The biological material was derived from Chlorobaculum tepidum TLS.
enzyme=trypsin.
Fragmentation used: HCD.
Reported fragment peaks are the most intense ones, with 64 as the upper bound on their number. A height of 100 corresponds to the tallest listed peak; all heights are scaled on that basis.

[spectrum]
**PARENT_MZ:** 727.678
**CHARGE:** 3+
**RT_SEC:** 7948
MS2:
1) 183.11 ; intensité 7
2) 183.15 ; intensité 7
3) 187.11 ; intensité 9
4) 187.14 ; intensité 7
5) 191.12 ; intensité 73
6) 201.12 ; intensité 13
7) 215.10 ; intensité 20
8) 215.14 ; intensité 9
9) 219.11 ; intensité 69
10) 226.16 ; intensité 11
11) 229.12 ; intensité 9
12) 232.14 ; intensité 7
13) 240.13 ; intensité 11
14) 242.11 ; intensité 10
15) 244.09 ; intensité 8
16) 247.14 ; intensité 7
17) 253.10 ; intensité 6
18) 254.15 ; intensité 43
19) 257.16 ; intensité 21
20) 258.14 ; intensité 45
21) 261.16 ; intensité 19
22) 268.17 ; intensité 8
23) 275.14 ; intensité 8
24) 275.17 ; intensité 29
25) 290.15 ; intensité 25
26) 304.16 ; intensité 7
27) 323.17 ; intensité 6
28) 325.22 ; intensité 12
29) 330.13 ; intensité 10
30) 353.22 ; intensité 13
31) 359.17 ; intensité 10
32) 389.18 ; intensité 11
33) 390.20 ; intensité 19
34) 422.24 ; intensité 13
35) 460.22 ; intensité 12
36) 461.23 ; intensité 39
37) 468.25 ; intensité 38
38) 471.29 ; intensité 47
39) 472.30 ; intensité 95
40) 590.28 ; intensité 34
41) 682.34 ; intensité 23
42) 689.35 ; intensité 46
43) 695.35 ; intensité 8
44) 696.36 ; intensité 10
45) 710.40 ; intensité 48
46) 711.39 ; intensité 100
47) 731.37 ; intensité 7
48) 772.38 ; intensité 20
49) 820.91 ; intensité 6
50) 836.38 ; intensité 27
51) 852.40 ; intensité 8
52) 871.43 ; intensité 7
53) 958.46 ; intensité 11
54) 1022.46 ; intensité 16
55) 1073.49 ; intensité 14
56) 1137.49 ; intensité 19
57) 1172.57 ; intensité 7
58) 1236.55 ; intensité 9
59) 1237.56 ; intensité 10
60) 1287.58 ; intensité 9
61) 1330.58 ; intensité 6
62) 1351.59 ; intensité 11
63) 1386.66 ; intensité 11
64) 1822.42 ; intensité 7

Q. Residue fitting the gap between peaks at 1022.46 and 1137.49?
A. Measured gap 115.03 versus residue mass 115.03: a match to aspartate (D).

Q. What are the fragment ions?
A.
ion	m/z
a2	191.12
b2	219.11
int PGV	254.15
y2-H2O	257.16
y2-NH3	258.14
y2	275.17
b3	290.15
int DVD	330.13
int PGVV	353.22
b4-H2O	359.17
y3	390.20
b5-H2O	460.22
y4	461.23
int PGVVD	468.25
y5	590.28
y6	689.35
b8	731.37
y7-CH4SO	772.38
y7	836.38
y15++	852.40
y8-CH4SO	958.46
y8	1022.46
y9-CH4SO	1073.49
y9	1137.49
y10	1236.55
y10 M+1	1237.56
y11-CH4SO	1287.58
y11	1351.59
y12-CH4SO	1386.66

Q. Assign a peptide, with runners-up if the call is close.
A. AFASTPGVVDVDWM[+15.9949]VEADQK - 0.99